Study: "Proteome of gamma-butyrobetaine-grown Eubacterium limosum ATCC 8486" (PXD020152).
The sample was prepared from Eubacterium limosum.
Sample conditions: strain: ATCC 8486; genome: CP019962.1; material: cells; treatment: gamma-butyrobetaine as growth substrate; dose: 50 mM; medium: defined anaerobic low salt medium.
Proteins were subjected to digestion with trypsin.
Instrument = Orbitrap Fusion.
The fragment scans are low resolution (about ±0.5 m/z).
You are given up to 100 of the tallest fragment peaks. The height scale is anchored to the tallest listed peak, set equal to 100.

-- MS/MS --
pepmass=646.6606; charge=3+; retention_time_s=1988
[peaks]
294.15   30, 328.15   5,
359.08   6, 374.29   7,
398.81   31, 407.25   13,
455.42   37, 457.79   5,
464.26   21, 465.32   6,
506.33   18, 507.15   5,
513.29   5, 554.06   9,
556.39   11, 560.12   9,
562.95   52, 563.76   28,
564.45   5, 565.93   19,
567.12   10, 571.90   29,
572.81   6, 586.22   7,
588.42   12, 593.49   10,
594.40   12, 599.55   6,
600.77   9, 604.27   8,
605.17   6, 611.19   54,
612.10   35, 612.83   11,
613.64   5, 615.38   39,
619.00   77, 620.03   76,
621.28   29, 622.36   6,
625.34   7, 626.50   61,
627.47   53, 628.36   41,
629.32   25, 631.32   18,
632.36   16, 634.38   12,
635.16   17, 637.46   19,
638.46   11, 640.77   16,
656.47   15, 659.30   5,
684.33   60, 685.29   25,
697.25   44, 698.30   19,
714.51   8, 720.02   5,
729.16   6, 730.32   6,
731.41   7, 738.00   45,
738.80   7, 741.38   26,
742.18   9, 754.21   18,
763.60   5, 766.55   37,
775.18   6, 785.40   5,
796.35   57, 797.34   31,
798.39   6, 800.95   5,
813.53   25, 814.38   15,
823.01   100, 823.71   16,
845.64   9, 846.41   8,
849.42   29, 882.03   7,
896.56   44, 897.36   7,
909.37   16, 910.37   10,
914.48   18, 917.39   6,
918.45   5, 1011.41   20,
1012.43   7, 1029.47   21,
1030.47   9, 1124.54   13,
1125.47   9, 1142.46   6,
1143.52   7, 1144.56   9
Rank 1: HFSEPVVIDTEGYGLFK (confidence 0.50); or HFSEPVVIDTEGYGIFK (confidence 0.50)
Assigned peaks, taking the likeliest candidate:
- y2, 294.15
- y3, 407.25
- y4, 464.26
- y6, 684.33
- y7, 813.53
- y8, 914.48
- y8^2+, 457.79
- y9, 1029.47
- y10, 1142.46
- y10^2+, 571.90
- y11^2+, 621.28
- b6, 697.25
- b7, 796.35
- b7^2+, 398.81
- b8, 909.37
- b8^2+, 455.42
- b12^2+, 656.47
- b13^2+, 738.00
- b14^2+, 766.55
- b15^2+, 823.01
- b16^2+, 896.56
- y10-H2O, 1124.54
- b11-H2O^2+, 619.00
- prec-H2O^3+, 640.77
- y4 isotope, 465.32
- y6 isotope, 685.29
- b6 isotope, 698.30
- b7 isotope, 797.34
- y7 isotope, 814.38
- b8 isotope, 910.37
- y9 isotope, 1030.47